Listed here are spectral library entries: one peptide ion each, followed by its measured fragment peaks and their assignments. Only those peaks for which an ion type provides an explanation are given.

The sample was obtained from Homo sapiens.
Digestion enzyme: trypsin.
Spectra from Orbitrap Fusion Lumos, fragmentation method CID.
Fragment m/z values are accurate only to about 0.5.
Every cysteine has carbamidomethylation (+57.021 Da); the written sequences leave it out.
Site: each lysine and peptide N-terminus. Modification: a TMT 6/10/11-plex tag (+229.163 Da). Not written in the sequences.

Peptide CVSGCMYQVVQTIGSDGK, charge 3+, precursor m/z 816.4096
376.28	4	y1
433.37	13	y2
434.35	2	y2 isotope
548.37	11	y3
549.28	3	y3 isotope
635.40	18	y4
636.39	7	y4 isotope
658.15	35	b9++
674.38	8	y5-H2O
692.47	47	y5
693.44	18	y5 isotope
707.63	20	b10++
822.24	9	b12++
869.89	100	b13-H2O++
878.87	14	b13++
906.69	10	y7
924.43	5	b6
925.44	3	b6 isotope
1016.53	2	y8-H2O
1017.58	1	y8-H2O isotope
1034.60	3	y8
1087.47	2	b7
1133.71	2	y9
1215.46	3	b8
1216.56	3	b8 isotope
1314.64	5	b9
1413.75	5	b10
Confidence: 0.99

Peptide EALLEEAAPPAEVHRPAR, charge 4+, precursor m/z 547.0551
377.48	42	y10+++
430.26	6	b2
457.99	44	b6++
493.33	75	b7++
515.50	12	a3
528.79	50	b8++
565.30	100	y10++
600.71	32	y11++
636.72	26	y12++
647.41	18	b16+++
656.40	13	b4
657.45	7	b4 isotope
701.27	16	y13++
718.38	12	y6-NH3
785.47	9	b5
786.57	4	b5 isotope
864.55	4	y7
914.46	4	b6
935.62	6	y8
1056.59	3	b8
Confidence: 0.99

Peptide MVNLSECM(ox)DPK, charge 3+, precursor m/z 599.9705
237.19	9	y2++
368.25	12	y4++
376.32	13	y1
377.25	3	y1 isotope
378.80	4	b5-H2O++
443.37	9	b6-H2O++
448.31	55	y5++
452.29	6	b6++
460.29	6	b2
473.39	100	y2
474.35	5	y2 isotope
512.79	14	y6++
532.47	9	b7++
556.31	9	y7++ or b3-H2O
574.47	8	b3
588.29	67	y3
589.27	8	y3 isotope
654.54	29	b9-H2O++
663.41	36	b9++
687.46	30	b4
688.47	4	b4 isotope
711.86	5	b10++
735.42	14	y4
736.40	2	y4 isotope
774.49	25	b5
775.40	5	b5 isotope
895.48	7	y5
903.56	49	b6
904.53	5	b6 isotope
1063.55	11	b7
1064.51	2	b7 isotope
1210.63	2	b8
1325.60	5	b9
Confidence: 0.99

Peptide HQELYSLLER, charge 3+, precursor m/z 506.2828
175.13	2	y1
248.38	8	b2++
304.23	8	y2
312.88	54	b3++
367.25	19	b1
368.35	7	b1 isotope
369.48	100	b4++
417.32	19	y3
451.02	24	b5++
485.29	12	b6-H2O++
500.72	29	precursor-H2O+++
530.40	13	y4
617.41	41	y5
624.33	11	b3
737.49	11	b4
780.49	26	y6
893.58	6	y7
Confidence: 0.99

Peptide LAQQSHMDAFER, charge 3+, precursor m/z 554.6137
175.11	6	y1
304.18	3	y2
343.26	7	b1
414.28	20	b2
415.21	3	b2 isotope
438.85	45	b6-H2O++
447.81	63	b6++
451.32	9	y3
453.27	51	y7++
496.80	20	y8++
513.38	27	b7++
522.38	57	y4
523.44	5	y4 isotope
548.81	85	precursor-H2O+++
570.83	53	b8++
606.41	33	b9++
637.31	71	y5
638.27	7	y5 isotope
670.47	43	b4
671.39	6	b4 isotope
679.96	20	b10++
739.47	15	b5-H2O
740.42	3	b5-H2O isotope
744.48	61	b11++
757.53	56	b5
758.48	5	b5 isotope
768.43	100	y6
769.41	11	y6 isotope
894.50	3	b6
905.40	32	y7
906.41	6	y7 isotope
992.49	14	y8
Confidence: 0.99